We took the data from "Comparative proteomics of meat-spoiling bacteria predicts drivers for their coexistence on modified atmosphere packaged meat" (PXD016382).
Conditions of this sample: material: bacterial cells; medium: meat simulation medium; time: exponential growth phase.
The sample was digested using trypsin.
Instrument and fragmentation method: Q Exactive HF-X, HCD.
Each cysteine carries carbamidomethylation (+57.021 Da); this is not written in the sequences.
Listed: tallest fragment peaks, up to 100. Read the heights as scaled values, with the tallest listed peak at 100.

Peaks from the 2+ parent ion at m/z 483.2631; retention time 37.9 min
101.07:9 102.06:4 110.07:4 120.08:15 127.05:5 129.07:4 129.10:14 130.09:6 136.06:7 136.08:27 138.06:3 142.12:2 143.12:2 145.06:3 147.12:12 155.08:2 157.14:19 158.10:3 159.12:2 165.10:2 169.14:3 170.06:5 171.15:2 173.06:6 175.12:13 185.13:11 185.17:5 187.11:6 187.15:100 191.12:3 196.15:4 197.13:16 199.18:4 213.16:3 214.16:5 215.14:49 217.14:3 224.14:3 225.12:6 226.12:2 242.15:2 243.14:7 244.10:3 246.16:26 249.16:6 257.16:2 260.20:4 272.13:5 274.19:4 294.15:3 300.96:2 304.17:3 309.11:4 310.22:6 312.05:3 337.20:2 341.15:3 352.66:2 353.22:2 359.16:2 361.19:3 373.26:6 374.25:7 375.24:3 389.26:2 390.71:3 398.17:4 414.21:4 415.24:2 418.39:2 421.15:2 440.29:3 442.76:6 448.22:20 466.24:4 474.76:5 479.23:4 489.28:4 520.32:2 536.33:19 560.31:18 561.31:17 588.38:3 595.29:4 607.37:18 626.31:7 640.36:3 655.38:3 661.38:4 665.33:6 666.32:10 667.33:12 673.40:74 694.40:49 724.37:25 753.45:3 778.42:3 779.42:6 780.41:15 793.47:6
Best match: GDVSAYVVR (99%)
Modifications: none | Chemical formula: C42H68N12O14 | Monoisotopic mass: 964.4978 Da | Mass error: +14.3 ppm | Explained intensity: 19% | Bonds covered: 7 of 8 | Stretches of unproven order: G1-D2
Assigned peaks:
136.08	immonium Y
145.06	a2
158.10	y1-NH3
173.06	b2
175.12	y1
257.16	y2-NH3
272.13	b3
274.19	y2
341.15	b4-H2O
359.16	b4
373.26	y3
536.33	y4
607.37	y5
694.40	y6
793.47	y7
Probably co-isolated: EIYLSDAR [z=2] - b2 243.14, y2 246.16, y3 361.19, y4 448.22, y5 561.31, y6 724.37